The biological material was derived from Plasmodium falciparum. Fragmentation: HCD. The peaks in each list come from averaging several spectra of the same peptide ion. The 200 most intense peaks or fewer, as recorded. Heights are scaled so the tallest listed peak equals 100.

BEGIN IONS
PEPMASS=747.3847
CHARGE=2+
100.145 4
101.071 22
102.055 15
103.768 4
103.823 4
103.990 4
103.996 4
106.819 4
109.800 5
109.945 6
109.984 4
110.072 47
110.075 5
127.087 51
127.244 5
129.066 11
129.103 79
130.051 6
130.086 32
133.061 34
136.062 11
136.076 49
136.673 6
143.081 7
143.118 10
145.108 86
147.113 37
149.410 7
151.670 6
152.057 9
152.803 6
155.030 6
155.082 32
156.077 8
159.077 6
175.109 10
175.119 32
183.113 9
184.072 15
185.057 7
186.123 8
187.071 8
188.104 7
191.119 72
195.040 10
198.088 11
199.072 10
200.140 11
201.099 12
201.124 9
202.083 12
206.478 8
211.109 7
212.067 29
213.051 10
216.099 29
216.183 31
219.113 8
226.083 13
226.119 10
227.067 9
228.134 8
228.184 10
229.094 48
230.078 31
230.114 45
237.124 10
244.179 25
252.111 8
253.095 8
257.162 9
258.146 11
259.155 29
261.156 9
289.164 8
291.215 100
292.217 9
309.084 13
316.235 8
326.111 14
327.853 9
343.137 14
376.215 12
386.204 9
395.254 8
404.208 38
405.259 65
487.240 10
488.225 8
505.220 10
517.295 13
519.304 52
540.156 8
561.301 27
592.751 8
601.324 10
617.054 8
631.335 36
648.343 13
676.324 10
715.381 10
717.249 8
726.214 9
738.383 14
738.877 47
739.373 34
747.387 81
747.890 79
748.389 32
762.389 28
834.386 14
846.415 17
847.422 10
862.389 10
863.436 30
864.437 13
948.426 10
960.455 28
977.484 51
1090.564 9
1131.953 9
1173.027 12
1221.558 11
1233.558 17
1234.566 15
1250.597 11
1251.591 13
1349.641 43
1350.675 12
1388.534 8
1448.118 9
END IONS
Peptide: (+144.10)-VC(+57.02)LNTNENNK(+144.10) - 0.99
Chemical formula: C55[13C]6H104N18[15N]2O21S; Calculated mass: 1492.7548 Da; Intensity explained: 41%; Backbone bonds with an ion: 9 of 9; Order not shown by the fragments: none
Assignments: 291.22 = y1, 405.26 = y2, 519.30 = y3, 648.34 = y4, 762.39 = y5, 863.44 = y6, 977.48 = y7, 1090.56 = y8, 1250.60 = y9, 244.18 = b1, 404.21 = b2, 517.30 = b3, 631.34 = b4, 846.42 = b6, 960.46 = y7-NH3, 1233.56 = y9-NH3, 386.20 = b2-H2O, 216.18 = a1, 376.22 = a2, 738.38 = precursor-H2O^2, 738.88 = precursor-NH3^2, 747.39 = precursor^2, 102.06 = immonium E, 145.11 = intact tag, 292.22 = y1+i, 739.37 = precursor-NH3^2+i, 747.89 = precursor^2+i, 748.39 = precursor^2+2i, 847.42 = b6+i, 864.44 = y6+i, 1234.57 = y9-NH3+i, 1251.59 = y9+i